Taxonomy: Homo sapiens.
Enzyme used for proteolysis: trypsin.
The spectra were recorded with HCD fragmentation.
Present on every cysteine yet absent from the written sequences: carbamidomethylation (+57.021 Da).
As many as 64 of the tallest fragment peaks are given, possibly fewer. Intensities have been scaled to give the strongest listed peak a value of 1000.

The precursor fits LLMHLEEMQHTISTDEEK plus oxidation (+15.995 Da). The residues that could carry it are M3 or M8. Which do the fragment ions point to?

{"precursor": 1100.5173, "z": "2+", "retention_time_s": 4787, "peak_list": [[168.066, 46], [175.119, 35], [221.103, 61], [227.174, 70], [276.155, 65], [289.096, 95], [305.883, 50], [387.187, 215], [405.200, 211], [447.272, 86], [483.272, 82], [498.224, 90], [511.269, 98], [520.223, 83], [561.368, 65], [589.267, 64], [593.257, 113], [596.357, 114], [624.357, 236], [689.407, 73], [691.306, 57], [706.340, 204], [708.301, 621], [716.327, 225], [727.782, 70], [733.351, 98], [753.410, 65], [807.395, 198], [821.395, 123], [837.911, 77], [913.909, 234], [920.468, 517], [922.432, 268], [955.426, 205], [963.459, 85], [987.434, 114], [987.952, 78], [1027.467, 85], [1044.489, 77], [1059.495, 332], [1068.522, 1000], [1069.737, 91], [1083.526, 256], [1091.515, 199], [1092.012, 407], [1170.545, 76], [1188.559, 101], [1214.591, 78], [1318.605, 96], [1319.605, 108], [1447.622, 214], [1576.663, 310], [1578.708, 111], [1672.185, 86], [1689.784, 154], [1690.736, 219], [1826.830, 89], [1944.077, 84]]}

Site: M3. Peptide: LLM[+15.9949]HLEEMQHTISTDEEK. Supporting ion data: b5 at 624.357, y15++ at 913.909 and y13 at 1576.663. Fit: M3, not M8.

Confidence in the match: near certain, 99%
Peak labels: 276.155 y2, 405.200 y3, 520.223 y4, 708.301 y6, 821.395 y7, 922.432 y8, 1059.495 y9, 1318.605 y11, 1447.622 y12, 1576.663 y13, 1689.784 y14, 1826.830 y15, 913.909 y15++, 987.434 y16++, 227.174 b2, 511.269 b4, 624.357 b5, 753.410 b6, 1027.467 b17++, 387.187 y3-H2O, 1170.545 y10-NH3, 447.272 b4-CH4SO, 1214.591 b10-CH4SO, 483.272 a4, 596.357 a5, 1068.522 precursor-CH4SO++, 1091.515 precursor-H2O++, 1092.012 precursor-NH3++, 1319.605 y11 M+1